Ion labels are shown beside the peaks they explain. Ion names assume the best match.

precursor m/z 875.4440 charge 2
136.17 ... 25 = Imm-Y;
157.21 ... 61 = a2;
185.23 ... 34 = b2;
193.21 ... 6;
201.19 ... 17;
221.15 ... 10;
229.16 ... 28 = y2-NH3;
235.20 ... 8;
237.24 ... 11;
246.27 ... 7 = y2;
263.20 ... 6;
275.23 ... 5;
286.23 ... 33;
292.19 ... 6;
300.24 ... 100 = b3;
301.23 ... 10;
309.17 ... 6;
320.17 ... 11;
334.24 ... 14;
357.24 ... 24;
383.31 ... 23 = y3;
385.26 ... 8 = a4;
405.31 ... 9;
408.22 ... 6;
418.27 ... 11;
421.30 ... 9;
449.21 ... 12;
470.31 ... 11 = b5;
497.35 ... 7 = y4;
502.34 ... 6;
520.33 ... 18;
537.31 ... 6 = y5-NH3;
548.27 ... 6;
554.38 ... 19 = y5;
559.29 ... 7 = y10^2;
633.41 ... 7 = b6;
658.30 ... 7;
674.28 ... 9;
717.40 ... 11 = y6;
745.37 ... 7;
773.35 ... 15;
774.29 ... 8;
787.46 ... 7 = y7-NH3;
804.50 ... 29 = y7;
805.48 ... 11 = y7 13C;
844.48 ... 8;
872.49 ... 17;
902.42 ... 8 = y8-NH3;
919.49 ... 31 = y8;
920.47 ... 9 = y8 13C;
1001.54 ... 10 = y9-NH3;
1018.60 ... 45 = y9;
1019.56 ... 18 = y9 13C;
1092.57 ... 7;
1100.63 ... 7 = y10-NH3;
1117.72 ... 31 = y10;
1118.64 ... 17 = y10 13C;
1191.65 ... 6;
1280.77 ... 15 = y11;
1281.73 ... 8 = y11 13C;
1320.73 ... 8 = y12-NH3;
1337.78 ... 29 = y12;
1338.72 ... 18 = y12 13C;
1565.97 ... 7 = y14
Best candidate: AIDLGYVVDSYGNHVK, 99%
Mods: none
Molecular formula: C79H120N20O25
Calculated mass: 1748.8733 Da
Bonds covered: 13 of 15
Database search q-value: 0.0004
Termini: one end was not made by the enzyme
Residues whose order the peaks leave open: A1-I2, V15-K16

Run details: Organism(s): Apis mellifera. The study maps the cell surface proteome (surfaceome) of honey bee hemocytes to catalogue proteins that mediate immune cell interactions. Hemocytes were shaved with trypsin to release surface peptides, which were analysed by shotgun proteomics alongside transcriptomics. Experimental condition: material: hemocytes; extract: cell-surface tryptic shaving peptides. The protease here was trypsin. Spectra from Orbitrap Exploris 240, fragmentation method HCD. Fragments were measured at unit resolution, so match them within 0.5 m/z.